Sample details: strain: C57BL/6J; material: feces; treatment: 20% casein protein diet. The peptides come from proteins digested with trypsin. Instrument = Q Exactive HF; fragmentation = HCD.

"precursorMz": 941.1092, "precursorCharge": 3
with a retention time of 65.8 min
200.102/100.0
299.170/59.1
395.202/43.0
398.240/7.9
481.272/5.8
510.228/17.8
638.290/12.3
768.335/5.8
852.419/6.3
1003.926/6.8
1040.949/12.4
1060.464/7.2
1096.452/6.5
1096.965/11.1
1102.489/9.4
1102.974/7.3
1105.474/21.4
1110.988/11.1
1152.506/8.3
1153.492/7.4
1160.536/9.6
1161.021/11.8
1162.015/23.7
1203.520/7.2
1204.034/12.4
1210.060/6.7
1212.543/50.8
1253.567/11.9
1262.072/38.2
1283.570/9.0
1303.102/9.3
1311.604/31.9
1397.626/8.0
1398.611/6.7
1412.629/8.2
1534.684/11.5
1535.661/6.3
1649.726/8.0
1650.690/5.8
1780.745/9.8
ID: AQVVTIENSVM[Oxidation]DHNNNTIQNGYRST (0.80); AQVVTIENSVMDH[Oxidation]NNNTIQNGYRST (0.05)
Positional isomers that this scan does not fully resolve.
Neutral mass: 2820.306 Da
Marked peaks (top candidate): y15 (1780.745), y18 2+ (1040.949), y19 2+ (1105.474), y20 2+ (1162.015), y21 2+ (1212.543), y22 2+ (1262.072), y23 2+ (1311.604), b2 (200.102), b3 (299.170), b4 (398.240), y19-NH3 2+ (1096.965), y20-NH3 2+ (1153.492), y21-H2O 2+ (1203.520), y21-NH3 2+ (1204.034), y22-NH3 2+ (1253.567), y23-NH3 2+ (1303.102), b5-H2O (481.272)